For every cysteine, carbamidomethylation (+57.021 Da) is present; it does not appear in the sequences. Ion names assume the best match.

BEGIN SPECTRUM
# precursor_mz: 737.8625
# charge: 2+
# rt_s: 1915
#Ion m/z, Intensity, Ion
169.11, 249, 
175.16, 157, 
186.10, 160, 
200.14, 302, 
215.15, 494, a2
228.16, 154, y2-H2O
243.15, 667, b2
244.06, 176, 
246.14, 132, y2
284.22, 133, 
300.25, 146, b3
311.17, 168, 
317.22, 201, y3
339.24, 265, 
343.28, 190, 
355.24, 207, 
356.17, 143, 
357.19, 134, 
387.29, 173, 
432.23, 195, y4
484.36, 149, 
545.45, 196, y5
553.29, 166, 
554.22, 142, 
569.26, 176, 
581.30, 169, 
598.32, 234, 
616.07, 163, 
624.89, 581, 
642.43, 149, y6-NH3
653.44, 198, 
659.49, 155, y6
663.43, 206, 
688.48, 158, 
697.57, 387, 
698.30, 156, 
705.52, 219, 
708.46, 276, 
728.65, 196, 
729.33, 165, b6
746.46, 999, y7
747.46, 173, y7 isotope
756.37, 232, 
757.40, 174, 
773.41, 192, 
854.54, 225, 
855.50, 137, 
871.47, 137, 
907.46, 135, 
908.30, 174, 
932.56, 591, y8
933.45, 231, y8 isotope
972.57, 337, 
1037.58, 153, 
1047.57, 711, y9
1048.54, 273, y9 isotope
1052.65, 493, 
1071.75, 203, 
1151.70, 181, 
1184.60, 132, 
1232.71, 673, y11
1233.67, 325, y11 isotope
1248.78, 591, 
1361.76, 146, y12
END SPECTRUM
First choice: IEGQDWSNIDAVK
ID confidence: 0.99
Formula: C64H99N17O23; Explained intensity: 42%; Precursor neutral mass: 1473.710 Da

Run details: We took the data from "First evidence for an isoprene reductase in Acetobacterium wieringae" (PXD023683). Sample details: organism: enrichment culture (Acetobacterium wieringae and Comamonas sp.); material: cells; medium: H2/bicarbonate minimal medium; treatment: isoprene; time: 10 days. The digest was prepared with trypsin. Measured on Orbitrap Fusion Lumos (HCD). MS2 resolution: low (0.5 m/z tolerance).